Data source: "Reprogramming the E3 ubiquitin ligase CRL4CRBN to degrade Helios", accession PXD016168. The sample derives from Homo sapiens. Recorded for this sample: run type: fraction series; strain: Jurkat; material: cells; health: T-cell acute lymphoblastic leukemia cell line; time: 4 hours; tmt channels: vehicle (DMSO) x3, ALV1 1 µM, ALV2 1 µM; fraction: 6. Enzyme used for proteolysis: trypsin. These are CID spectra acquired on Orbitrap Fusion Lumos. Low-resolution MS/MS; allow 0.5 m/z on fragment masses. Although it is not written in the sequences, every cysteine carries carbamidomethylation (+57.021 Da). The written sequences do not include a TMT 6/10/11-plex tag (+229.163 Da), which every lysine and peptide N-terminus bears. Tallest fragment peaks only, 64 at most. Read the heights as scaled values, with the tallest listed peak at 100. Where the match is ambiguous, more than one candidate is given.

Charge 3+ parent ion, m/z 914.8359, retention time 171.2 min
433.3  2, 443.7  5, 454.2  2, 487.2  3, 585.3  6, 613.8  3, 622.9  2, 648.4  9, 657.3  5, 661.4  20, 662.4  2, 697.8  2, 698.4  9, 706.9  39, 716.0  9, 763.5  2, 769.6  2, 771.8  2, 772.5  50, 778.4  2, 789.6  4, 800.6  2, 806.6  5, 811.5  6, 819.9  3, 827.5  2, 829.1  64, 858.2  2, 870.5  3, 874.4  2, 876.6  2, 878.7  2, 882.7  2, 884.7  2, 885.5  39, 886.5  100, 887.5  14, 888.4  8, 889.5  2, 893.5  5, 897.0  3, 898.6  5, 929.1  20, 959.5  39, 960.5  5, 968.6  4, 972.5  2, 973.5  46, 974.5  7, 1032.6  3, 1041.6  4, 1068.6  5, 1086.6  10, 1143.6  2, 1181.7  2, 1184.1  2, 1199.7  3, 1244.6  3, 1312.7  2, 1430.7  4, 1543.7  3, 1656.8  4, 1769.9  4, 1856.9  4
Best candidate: QLCEQAPSTSVLLLSPQPMGK (confidence 0.99)
Mods: only the fixed ones; Molecular formula: C114[13C]8H206N28[15N]2O36S2; Matched intensity: 85%; Bond coverage: 11 of 20; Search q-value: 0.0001; Protein match: Alanine--tRNA ligase, mitochondrial (AARS2, Q5JTZ9); Location: 902-922; Measured neutral mass: 2741.486 Da; Order taken from the database: Q1-A6, P7-S8, S10-V11, P18-M19, G20-K21
What each peak is:
433.3,y2
443.7,y6^2+
487.2,y7^2+
661.4,y4
662.4,y4 M+1
706.9,y11^2+ or b11-18^2+
716.0,b11^2+
763.5,b12-18^2+
772.5,b12^2+
789.6,y5
800.6,y13^2+
819.9,b13-18^2+
829.1,b13^2+
870.5,b5-18
885.5,b14^2+
886.5,y6
887.5,y6 M+1
929.1,b15^2+
959.5,b6
960.5,b6 M+1
968.6,b16-18^2+
973.5,y7
974.5,y7 M+1
1032.6,b17-18^2+
1041.6,b17^2+
1068.6,y8-18
1086.6,y8
1143.6,b8
1199.7,y9
1244.6,b9
1312.7,y10
1430.7,b11
1543.7,b12
1656.8,b13
1769.9,b14
1856.9,b15